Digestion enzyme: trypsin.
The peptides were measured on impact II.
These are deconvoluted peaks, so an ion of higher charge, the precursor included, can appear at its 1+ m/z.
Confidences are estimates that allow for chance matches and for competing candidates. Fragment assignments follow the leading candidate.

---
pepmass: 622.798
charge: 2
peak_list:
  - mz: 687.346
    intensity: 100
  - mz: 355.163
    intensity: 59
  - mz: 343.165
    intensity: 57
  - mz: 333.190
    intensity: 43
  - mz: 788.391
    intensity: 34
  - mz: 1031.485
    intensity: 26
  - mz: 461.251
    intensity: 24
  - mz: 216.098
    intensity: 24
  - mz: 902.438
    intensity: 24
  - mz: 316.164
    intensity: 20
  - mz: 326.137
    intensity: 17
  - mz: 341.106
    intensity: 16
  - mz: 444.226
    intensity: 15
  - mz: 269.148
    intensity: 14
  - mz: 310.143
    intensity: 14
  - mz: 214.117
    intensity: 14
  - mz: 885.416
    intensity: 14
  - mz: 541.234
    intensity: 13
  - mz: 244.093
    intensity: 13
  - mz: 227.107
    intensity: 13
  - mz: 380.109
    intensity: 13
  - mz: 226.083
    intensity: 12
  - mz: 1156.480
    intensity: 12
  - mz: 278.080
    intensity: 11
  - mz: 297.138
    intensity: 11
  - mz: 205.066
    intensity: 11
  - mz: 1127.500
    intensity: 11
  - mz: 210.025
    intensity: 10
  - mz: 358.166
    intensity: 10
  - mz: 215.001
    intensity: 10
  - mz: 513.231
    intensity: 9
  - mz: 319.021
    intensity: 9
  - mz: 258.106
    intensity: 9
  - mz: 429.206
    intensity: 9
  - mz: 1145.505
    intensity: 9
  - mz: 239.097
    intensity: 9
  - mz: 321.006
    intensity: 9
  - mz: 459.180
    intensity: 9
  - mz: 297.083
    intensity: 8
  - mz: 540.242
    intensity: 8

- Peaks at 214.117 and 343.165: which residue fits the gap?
  Observed 129.048, residue mass 129.043, matched to glutamate (E).

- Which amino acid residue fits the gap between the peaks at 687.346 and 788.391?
  That is a gap of 101.045, so it matches threonine (T) (residue mass 101.048).

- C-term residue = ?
  It is lysine (K).

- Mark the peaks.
  333.190: y2
461.251: y3
687.346: y5
788.391: y6
902.438: y7
1031.485: y8
1145.505: y9
214.117: b2
343.165: b3
316.164: y2-NH3
444.226: y3-NH3
885.416: y7-NH3
1127.500: y9-H2O
326.137: b3-NH3
540.242: b5-H2O
541.234: b5-NH3
216.098: internal NT
226.083: internal NE-H2O
244.093: internal NE
355.163: internal PEQ

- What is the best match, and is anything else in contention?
  VNENTPEQWK
ID confidence: 99%
Other contenders: -

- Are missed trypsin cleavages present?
  No.